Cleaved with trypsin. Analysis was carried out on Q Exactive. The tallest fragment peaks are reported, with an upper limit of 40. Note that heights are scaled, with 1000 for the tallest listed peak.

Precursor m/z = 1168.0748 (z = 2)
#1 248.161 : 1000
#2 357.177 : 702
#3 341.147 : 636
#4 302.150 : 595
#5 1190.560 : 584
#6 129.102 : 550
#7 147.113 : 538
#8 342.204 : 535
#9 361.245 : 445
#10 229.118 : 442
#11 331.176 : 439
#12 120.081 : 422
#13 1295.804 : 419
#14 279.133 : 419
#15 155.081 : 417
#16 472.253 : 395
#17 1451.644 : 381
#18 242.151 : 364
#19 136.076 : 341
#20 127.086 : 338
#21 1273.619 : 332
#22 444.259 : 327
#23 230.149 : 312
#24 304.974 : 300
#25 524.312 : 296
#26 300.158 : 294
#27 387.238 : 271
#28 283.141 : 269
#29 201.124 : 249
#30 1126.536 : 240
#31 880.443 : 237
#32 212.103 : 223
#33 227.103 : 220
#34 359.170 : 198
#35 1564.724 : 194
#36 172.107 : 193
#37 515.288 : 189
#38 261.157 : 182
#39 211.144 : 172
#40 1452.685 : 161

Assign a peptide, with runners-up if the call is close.
LDIAGPGFINFYM[Oxidation]NNQYLTK
Confidence: 99%

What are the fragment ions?
120.081 (F immonium); 127.086 (int GP-28); 129.102 (y1-18); 136.076 (Y immonium); 147.113 (y1); 155.081 (int GP); 201.124 (a2); 212.103 (int GPG); 229.118 (b2); 230.149 (y2-18); 242.151 (int IAG); 248.161 (y2); 261.157 (int FI); 283.141 (int AGPG); 300.158 (int DIA); 302.150 (int PGF); 342.204 (b3); 357.177 (int DIAG); 359.170 (int GPGF); 361.245 (y3); 524.312 (y4); 880.443 (y7); 1190.560 (y9); 1273.619 (y10-64); 1451.644 (y11); 1564.724 (y12)

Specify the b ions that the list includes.
b2 and b3.

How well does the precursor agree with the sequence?
Compared with the calculated m/z (1168.0750), the error amounts to -0.2 ppm.